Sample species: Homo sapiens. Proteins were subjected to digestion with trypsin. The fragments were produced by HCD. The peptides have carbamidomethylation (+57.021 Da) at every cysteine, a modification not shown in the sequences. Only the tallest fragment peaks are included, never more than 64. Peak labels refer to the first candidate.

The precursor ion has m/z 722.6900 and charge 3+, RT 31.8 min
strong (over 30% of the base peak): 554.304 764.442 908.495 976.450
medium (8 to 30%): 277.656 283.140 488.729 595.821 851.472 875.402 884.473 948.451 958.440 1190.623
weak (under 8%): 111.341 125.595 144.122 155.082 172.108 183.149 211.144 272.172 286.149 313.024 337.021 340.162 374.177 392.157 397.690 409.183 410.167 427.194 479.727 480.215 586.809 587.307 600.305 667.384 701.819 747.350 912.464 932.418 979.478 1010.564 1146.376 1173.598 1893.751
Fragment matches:
272.172,y2 +PR
554.304,y5 +PGQ
277.656,y5^2+
667.384,y6 +L
764.442,y7 +P
851.472,y8 +S
908.495,y9 +G
1190.623,y12 +PGQ
595.821,y12^2+
286.149,b2 +ER
600.305,b5 +LSN
747.350,b6 +M(ox)
374.177,b6^2+
875.402,b7 +Q
976.450,b8 +T
488.729,b8^2+
701.819,b13^2+
1173.598,y12-NH3
586.809,y12-H2O^2+
587.307,y12-NH3^2+
958.440,b8-H2O
479.727,b8-H2O^2+
480.215,b8-NH3^2+
948.451,a8
155.082,int. PG
183.149,int. PL-CO
211.144,int. PL
283.140,int. PGQ
340.162,int. PGQG
427.194,int. PGQGS
Top candidate: ERLSNM(ox)QTPGQGSPLPGQPR
Posterior probability: 90%
Mods: oxidation on M6
Monoisotopic mass: 2165.0647 Da
Error: -7.6 ppm
Matched intensity: 86%
Bond coverage: 11 of 19
Taxon: Homo sapiens
Precursor neutral mass: 2165.048 Da
Stretches of unproven order: E1-R2, L3-N5, P9-Q11, P16-Q18, P19-R20